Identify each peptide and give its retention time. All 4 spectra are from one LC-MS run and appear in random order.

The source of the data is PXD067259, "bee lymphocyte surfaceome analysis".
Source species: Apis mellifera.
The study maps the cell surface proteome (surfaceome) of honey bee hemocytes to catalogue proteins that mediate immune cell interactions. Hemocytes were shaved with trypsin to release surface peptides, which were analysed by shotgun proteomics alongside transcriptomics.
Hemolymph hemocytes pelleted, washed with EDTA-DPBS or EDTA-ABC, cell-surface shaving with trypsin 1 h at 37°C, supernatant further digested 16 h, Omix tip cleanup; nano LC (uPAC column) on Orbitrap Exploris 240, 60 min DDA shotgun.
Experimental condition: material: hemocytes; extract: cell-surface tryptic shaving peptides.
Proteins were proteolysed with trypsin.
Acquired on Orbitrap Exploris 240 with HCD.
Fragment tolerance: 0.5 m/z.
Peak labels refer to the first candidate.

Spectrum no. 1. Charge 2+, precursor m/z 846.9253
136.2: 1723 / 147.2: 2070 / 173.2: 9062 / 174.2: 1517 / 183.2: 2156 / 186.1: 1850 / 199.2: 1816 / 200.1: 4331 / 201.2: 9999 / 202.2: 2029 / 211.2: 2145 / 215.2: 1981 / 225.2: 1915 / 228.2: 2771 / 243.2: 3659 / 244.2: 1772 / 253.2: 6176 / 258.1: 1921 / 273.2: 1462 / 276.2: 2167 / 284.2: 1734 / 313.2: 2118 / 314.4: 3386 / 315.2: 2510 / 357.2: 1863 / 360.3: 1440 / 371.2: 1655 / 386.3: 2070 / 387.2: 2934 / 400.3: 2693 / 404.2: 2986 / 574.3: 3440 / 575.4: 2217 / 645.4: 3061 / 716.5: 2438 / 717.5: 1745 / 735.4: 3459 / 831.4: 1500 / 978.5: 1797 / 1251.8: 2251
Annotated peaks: 147.2: y1, 276.2: y2, 404.2: y3, 574.3: y5, 645.4: y6, 716.5: y7, 831.4: y8, 978.5: y9, 201.2: b2, 314.4: b3, 258.1: y2-H2O, 386.3: y3-H2O, 387.2: y3-NH3, 183.2: b2-H2O, 173.2: a2
Peptide call: SLIESGQFDAAGIQEK - 0.99
Retention time: 30.7 min

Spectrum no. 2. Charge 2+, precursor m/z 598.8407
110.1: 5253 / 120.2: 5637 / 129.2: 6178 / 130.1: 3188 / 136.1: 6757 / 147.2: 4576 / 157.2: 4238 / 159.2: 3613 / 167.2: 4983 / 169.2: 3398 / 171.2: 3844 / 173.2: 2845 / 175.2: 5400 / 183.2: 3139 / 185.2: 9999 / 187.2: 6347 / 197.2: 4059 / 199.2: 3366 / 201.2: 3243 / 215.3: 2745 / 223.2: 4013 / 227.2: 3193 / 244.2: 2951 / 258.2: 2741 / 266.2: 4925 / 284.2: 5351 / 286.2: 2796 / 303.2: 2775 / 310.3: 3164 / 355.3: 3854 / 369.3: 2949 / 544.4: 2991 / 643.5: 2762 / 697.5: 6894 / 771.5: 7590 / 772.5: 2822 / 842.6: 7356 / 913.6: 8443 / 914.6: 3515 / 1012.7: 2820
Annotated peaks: 175.2: y1, 303.2: y2, 544.4: y5, 643.5: y6, 771.5: y8, 842.6: y9, 913.6: y10, 1012.7: y11, 185.2: b2, 284.2: b3, 355.3: b4, 286.2: y2-NH3, 167.2: b2-H2O, 266.2: b3-H2O, 157.2: a2 or y1-H2O, 772.5: y8 M+1, 914.6: y10 M+1
Peptide call: PSVAAGAVGLAQR - 0.99
Retention time: 19.4 min

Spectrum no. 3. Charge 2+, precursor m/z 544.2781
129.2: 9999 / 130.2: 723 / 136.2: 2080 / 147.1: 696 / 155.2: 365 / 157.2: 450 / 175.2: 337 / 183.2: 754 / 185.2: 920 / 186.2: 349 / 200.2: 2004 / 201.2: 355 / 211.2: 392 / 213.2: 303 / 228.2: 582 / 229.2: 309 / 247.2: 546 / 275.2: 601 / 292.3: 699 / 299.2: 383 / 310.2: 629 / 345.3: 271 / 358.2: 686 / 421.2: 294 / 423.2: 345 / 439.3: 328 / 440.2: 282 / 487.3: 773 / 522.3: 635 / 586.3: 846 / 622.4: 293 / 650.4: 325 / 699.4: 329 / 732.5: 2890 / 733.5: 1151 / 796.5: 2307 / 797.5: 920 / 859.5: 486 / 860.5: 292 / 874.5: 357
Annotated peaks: 147.1: y1, 310.2: y2, 439.3: y3, 586.3: y4, 699.4: y5, 796.5: y6, 129.2: y1-H2O, 421.2: y3-H2O, 275.2: b2-NH3, 797.5: y6 M+1
Peptide call: YKPIM[Oxidation]EYK - 0.99
Retention time: 10.1 min

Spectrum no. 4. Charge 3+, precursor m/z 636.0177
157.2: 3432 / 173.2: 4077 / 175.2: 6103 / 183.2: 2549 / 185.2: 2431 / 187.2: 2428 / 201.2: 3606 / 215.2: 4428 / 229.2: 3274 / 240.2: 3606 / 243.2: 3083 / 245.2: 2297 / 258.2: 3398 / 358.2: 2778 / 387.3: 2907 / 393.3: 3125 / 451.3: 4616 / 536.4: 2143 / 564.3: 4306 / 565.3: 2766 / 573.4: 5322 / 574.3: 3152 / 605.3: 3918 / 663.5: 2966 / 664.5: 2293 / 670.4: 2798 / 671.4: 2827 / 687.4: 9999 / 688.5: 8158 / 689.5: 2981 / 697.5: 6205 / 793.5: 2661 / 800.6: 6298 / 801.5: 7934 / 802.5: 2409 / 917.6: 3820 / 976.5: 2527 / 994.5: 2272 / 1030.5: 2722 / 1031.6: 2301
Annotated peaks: 175.2: y1, 387.3: y3, 573.4: y5, 687.4: y6, 800.6: y7, 185.2: b2, 451.3: b4, 564.3: b5, 663.5: b6, 670.4: y6-NH3, 976.5: b9-NH3, 536.4: a5, 157.2: a2 or y1-H2O
Peptide call: LAEHIVENSLLNGEVIR - 0.99
Retention time: 37.8 min